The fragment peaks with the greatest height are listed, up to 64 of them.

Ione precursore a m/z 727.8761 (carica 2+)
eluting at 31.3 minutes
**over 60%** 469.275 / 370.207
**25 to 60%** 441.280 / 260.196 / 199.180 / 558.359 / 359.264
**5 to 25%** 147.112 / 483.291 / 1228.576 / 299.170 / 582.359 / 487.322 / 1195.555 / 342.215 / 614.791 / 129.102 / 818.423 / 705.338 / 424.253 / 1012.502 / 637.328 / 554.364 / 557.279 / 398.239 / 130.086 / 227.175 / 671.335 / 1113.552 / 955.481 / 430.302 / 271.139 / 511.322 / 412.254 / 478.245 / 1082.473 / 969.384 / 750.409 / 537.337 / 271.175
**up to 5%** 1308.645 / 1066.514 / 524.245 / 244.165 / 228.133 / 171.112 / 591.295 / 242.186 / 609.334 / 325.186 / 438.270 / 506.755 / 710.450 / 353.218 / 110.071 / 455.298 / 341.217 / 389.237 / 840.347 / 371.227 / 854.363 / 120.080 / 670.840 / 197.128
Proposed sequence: LIDTGHINSDEIK
Confidence: secure, 99%
Chemical formula: C62H103N17O23 | Calculated monoisotopic mass: 1453.7413 Da | Precursor error: -2.5 ppm | Measured neutral mass: 1453.738 Da | Residues whose order the peaks leave open: S9-D10
Explained peaks:
m/z 147.112: y1
m/z 260.196: y2
m/z 389.237: y3
m/z 591.295: y5
m/z 705.338: y6
m/z 818.423: y7
m/z 955.481: y8
m/z 478.245: y8++
m/z 1012.502: y9
m/z 506.755: y9++
m/z 1113.552: y10
m/z 557.279: y10++
m/z 1228.576: y11
m/z 614.791: y11++
m/z 671.335: y12++
m/z 227.175: b2
m/z 637.328: b6
m/z 750.409: b7
m/z 1066.514: b10
m/z 1195.555: b11
m/z 1308.645: b12
m/z 129.102: y1-H2O
m/z 130.086: y1-NH3
m/z 242.186: y2-H2O
m/z 371.227: y3-H2O
m/z 199.180: a2
m/z 609.334: a6
m/z 110.071: imm. H

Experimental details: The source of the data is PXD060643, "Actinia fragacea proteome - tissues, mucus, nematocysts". Organism: Actinia fragacea. Recorded for this sample: material: nematocysts; extract: SDT buffer protein extract, trypsin digest. Proteolysis: trypsin. Measurements were performed with Q Exactive HF as the instrument.